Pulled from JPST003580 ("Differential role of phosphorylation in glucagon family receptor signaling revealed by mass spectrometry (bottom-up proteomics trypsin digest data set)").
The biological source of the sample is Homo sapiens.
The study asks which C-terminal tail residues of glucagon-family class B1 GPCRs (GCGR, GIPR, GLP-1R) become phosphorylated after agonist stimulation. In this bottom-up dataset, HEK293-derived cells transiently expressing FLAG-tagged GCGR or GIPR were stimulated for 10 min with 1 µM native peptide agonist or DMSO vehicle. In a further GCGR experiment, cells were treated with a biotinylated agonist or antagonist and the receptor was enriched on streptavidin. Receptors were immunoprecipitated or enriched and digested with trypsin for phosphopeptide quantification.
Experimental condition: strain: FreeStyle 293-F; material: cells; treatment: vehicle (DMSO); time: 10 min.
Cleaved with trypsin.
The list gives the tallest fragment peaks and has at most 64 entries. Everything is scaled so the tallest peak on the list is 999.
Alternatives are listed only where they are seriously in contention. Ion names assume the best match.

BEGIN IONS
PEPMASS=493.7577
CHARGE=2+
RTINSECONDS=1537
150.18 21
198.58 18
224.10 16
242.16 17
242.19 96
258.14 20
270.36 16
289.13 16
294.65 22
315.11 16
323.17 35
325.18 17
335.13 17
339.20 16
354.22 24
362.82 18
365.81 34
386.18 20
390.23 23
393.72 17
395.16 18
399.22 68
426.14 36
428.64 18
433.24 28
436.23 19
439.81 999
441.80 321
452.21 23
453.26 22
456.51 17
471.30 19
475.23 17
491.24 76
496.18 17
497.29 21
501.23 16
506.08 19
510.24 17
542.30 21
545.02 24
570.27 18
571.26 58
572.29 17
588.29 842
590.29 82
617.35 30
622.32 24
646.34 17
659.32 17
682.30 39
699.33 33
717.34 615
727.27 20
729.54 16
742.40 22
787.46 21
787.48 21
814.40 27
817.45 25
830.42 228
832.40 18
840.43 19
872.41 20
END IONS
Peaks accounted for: a2 = 242.19, y5++ = 294.65, int. PGC(+57.02) = 315.11, b3 = 399.22, y4 = 491.24, y5-NH3 = 571.26, y5 = 588.29, y6-H2O = 699.33, y6 = 717.34, y7 = 830.42
Potential peptides: {"(+57.02)-VIEPGC(+57.02)VR": "90%"}
Modifications: carbamidomethylation on the N-terminus and carbamidomethylation on C6; Molecular formula: C41H71N13O13S; Error: -0.7 ppm; Matched intensity: 45%; Cleavages seen: 4 of 7; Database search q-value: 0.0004; Source protein: DnaJ homolog subfamily A member 2 (DNAJA2, O60884); Position in protein: 303-310; Stretches of unproven order: G5-R8